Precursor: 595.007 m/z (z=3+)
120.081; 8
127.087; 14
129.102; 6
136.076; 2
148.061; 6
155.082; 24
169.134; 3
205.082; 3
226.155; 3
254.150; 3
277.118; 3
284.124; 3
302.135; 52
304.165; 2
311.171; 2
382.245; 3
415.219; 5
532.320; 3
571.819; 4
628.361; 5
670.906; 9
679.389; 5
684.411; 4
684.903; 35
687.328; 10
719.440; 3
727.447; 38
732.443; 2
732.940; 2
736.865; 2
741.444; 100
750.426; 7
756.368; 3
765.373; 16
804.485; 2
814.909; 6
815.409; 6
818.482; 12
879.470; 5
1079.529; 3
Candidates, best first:
1. TSREIQTAVRLLLPGE	strong, 90%
Chemical formula: C77H135N23O25 | Theoretical neutral mass: 1781.9999 Da | Share of listed intensity explained: 63% | Order taken from the database: T1-R10
Peak labels:
ion	m/z
internal PG-CO	127.09
y1	148.06
internal PG	155.08
y2	205.08
y3-H2O	284.12
y3	302.14
y4	415.22
b10²⁺	571.82
b11²⁺	628.36
b12²⁺	684.90
b13-H2O²⁺	732.44
b13-H2O²⁺+i	732.94
b13²⁺	741.44
b15²⁺	818.48

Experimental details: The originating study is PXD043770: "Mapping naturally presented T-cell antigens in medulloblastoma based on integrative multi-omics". Taxon: Homo sapiens. Proteolytic digestion was not part of the sample preparation. These are HCD spectra acquired on Orbitrap Fusion Lumos.